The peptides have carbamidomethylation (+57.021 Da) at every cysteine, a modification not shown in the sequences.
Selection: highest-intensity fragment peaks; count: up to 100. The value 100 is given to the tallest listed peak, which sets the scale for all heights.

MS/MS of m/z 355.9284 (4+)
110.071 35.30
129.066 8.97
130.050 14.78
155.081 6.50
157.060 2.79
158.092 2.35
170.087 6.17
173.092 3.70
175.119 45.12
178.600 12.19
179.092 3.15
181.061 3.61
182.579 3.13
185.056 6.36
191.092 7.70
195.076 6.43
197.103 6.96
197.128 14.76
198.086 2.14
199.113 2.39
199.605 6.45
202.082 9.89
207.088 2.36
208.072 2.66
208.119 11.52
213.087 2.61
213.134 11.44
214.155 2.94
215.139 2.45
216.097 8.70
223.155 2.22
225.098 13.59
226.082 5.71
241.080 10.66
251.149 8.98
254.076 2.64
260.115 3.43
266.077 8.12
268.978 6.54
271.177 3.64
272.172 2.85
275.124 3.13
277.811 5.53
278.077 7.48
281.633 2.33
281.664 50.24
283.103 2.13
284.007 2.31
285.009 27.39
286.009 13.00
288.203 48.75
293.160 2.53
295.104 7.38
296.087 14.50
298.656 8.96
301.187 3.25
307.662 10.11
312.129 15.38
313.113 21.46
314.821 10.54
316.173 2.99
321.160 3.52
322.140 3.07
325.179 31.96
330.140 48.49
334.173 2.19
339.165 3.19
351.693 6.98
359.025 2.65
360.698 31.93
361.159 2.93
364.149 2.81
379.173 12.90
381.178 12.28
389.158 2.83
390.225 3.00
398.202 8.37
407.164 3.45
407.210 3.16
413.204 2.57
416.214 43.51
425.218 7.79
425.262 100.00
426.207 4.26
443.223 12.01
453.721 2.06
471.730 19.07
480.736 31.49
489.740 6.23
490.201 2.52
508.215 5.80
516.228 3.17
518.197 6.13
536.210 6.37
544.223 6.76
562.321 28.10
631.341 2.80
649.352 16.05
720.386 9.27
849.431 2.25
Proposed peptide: NSQIEQ(+0.98)ASHHLR
Confidence: secure
Modifications: deamidation on Q6; Theoretical neutral mass: 1419.6855 Da; Precursor error: -0.7 ppm; Matched intensity: 63%; Bond coverage: 10 of 11; Protein match: Cell adhesion molecule CEACAM21 (CEACAM21, Q3KPI0); Residues: 128-139; Species: Homo sapiens; Order taken from the database: N1-S2
What each peak is:
y1 175.119
y2 288.203
y3 425.262
y3 2+ 213.134
y4 562.321
y4 2+ 281.664
y5 649.352
y5 2+ 325.179
y6 720.386
y6 2+ 360.698
y7 849.431
y7 2+ 425.218
y8 2+ 489.740
y10 3+ 407.210
b2 202.082
b3 330.140
b4 443.223
y1-NH3 158.092
y2-NH3 271.177
y5-H2O 631.341
y5-H2O 2+ 316.173
y6-H2O 2+ 351.693
y7-H2O 2+ 416.214
y8-H2O 2+ 480.736
b2-NH3 185.056
b3-H2O 312.129
b3-NH3 313.113
int(SH-CO) 197.103
int(SQ-H2O) 198.086
int(SH-H2O) 207.088
int(SQ) 216.097
int(HL-CO) 223.155
int(SH) 225.098
int(HL) 251.149
int(HH) 275.124
imm(H) 110.071

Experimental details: Derived from Homo sapiens. For digestion, trypsin was used. Fragmented using HCD.